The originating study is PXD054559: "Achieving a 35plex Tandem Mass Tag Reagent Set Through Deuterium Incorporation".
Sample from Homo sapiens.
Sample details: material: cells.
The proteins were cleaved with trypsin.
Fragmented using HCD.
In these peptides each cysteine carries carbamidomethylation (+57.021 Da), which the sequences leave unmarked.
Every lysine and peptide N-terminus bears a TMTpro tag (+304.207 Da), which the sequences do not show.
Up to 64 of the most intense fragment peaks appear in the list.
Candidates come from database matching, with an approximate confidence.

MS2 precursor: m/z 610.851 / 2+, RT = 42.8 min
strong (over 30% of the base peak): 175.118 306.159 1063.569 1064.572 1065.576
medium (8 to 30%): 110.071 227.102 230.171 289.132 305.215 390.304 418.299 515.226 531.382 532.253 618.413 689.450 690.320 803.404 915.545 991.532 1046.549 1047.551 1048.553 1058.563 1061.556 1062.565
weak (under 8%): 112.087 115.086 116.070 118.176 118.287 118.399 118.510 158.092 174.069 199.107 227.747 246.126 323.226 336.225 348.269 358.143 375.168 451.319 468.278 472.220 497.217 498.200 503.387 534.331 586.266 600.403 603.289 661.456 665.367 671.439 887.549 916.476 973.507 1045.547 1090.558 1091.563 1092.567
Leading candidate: IISAPEMR (0.99)
Modifications: only the fixed ones
Species: Homo sapiens
Stretches of unproven order: P5-E6
Fragment annotation: 306.159 = y2, 175.118 = y1, 418.299 = b1, 515.226 = y4-NH3, 689.450 = b4, 803.404 = y7, 618.413 = b3, 390.304 = a1, 531.382 = b2, 305.215 = whole tag, 532.253 = y4, 915.545 = b6, 289.132 = y2-NH3, 690.320 = y6, 158.092 = y1-NH3, 603.289 = y5, 671.439 = b4-H2O, 600.403 = b3-H2O, 358.143 = int PEM, 586.266 = y5-NH3, 661.456 = a4, 112.087 = imm(R-NH3), 887.549 = a6, 503.387 = a2